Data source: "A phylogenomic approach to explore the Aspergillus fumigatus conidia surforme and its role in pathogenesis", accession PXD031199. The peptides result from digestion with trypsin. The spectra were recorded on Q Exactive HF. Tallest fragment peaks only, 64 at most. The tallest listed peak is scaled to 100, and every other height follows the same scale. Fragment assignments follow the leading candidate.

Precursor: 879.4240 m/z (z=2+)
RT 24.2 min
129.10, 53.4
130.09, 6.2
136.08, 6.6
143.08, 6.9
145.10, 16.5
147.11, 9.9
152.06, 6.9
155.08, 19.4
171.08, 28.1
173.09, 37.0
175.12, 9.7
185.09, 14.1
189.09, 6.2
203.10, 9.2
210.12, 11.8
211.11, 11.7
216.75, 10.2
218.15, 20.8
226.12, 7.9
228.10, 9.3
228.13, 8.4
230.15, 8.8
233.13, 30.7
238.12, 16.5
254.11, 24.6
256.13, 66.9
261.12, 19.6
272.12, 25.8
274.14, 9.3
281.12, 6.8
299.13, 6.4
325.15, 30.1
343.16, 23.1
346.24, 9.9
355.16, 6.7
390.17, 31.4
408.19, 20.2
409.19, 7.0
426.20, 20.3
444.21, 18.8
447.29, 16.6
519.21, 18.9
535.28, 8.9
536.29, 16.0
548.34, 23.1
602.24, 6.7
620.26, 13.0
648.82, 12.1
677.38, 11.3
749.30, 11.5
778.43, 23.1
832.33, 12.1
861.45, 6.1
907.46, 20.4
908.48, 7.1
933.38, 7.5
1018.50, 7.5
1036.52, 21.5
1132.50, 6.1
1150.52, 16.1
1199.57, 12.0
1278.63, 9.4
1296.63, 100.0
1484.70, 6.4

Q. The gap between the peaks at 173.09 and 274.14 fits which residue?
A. The gap amounts to 101.05; the matching residue is threonine (T) at residue mass 101.05.

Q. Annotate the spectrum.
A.
y1 +K 147.11
y2 +A 218.15
y3 +K 346.24
y4 +T 447.29
y5 +T 548.34
y6 +E 677.38
y7 +T 778.43
y8 +E 907.46
y9 +E 1036.52
y10 +Y 1199.57
y11 +P 1296.63
y11^2 648.82
y13 +ST 1484.70
b2 +AT 173.09
b3 +T 274.14
y1-18 129.10
y1-17 130.09
y9-18 1018.50
y11-18 1278.63
b2-18 155.08
b3-18 256.13
b4-18 343.16
b5-18 444.21
a2 145.10
int(TS-18) 171.08
int(TT-18) 185.09
int(TS) 189.09
int(TT) 203.10
int(TK) 230.15
int(PY-28) 233.13
int(PY) 261.12
int(PYE) 390.17
int(PYEE) 519.21
int(PYEET) 620.26
int(PYEETE) 749.30
immonium Y 136.08

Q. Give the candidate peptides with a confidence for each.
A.
#1 ATTSTPYEETETTKAK, probability 0.99

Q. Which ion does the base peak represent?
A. The peak at m/z 1296.63 comes from y11, that is, the last 11 residues (PYEETETTKAK), charge 1+.

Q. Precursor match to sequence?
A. A theoretical m/z of 879.4256 puts the error at -1.8 ppm.

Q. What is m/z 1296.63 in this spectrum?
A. It is y11 at m/z 1296.63: the last 11 residues (PYEETETTKAK), charge 1+.

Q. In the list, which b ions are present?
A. b2 and b3.